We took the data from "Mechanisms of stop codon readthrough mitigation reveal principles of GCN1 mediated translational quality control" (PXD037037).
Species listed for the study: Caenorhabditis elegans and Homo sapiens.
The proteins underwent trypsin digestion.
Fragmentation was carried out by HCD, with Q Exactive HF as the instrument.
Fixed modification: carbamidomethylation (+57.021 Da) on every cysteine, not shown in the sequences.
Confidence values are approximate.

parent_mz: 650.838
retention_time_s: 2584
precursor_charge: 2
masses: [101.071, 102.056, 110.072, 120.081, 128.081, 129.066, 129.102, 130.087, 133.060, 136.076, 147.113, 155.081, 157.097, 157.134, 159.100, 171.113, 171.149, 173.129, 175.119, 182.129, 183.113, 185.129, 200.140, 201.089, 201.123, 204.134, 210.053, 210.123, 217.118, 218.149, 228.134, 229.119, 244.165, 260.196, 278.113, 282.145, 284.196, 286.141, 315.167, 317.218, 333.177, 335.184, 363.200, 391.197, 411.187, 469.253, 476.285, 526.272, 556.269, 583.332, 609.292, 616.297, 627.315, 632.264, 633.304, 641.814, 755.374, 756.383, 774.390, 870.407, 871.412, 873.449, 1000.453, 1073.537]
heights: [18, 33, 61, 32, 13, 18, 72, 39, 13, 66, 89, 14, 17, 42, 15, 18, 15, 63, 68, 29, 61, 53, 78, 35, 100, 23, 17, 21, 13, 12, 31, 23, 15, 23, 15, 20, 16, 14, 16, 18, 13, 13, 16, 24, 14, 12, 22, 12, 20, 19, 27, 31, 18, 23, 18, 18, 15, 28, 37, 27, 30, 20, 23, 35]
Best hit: QVAEVFTGHQGK (confident, 99%)
Molecular formula: C57H89N17O18; Monoisotopic mass: 1299.6571 Da; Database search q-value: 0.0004; Protein match: ATP synthase subunit beta, mitochondrial (atp-2, P46561); Protein positions: 478-489; Observed mass: 1299.661 Da
Assigned peaks:
101.071 a1
102.056 Imm-E
110.072 Imm-H
120.081 Imm-F
129.102 y1-H2O
130.087 y1-NH3
147.113 y1
200.140 a2
204.134 y2
210.123 b2-H2O
228.134 b2
282.145 b3-NH3
315.167 y3-NH3
411.187 b4-NH3
469.253 y4
526.272 y5
627.315 y6
756.383 y7-H2O
774.390 y7
873.449 y8
1073.537 y10